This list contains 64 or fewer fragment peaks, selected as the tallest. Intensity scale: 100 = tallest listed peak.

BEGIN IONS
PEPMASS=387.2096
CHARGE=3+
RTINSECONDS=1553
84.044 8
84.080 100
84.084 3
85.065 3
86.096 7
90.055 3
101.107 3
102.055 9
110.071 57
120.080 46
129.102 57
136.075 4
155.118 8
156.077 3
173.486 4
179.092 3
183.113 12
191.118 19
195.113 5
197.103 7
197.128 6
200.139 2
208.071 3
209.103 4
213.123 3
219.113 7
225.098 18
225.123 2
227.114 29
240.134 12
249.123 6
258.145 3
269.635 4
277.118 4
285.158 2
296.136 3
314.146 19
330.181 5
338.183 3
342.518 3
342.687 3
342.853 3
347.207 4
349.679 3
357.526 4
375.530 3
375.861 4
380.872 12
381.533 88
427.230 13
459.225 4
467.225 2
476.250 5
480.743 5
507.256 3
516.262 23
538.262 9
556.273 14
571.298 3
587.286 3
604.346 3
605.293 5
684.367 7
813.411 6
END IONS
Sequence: KAFEKELSHA
Chance of being right: 0.99
PTMs: none
Elemental formula: C52H82N14O16
Theoretical neutral mass: 1158.6033 Da
Precursor error: +3.1 ppm
Cleavages seen: 9 of 9
From protein: Phospholipase A-2-activating protein (PLAA, Q9Y263)
Residues: 311-320
Protein's organism: Homo sapiens
Precursor neutral mass: 1158.607 Da
Order not fixed by the main ion series: none
Annotation: 90.055: y1, 227.114: y2, 314.146: y3, 427.230: y4, 556.273: y5, 684.367: y6, 342.687: y6++, 813.411: y7, 480.743: y8++, 516.262: y9++, 200.139: b2, 347.207: b3, 476.250: b4, 604.346: b5, 209.103: y2-H2O, 296.136: y3-H2O, 538.262: y5-H2O, 269.635: y5-H2O++, 507.256: y9-H2O++, 183.113: b2-NH3, 330.181: b3-NH3, 459.225: b4-NH3, 101.107: a1, 381.533: p-NH3+++, 191.118: AF-CO internal, 197.103: SH-CO internal, 219.113: AF internal, 225.098: SH internal, 240.134: EK-H2O internal, 249.123: FE-CO internal, 258.145: EK internal, 277.118: FE internal, 338.183: LSH internal, 467.225: ELSH internal, 84.044: imm. E-H2O, 84.080: imm. K-NH3, 86.096: imm. L/I, 102.055: imm. E, 110.071: imm. H, 120.080: imm. F

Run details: Material from Homo sapiens was analysed. The sample: run type: fraction series; strain: SK-N-MC expressing HLA-A*02:01; material: cells; health: Ewing sarcoma; treatment: interferon gamma; dose: 100 IU/mL; time: 24 h; extract: HLA class I peptides (bb7.2 immunoprecipitation); fraction: 2. The peptides were analyzed without enzymatic digestion. Spectra from Orbitrap Fusion, fragmentation method HCD.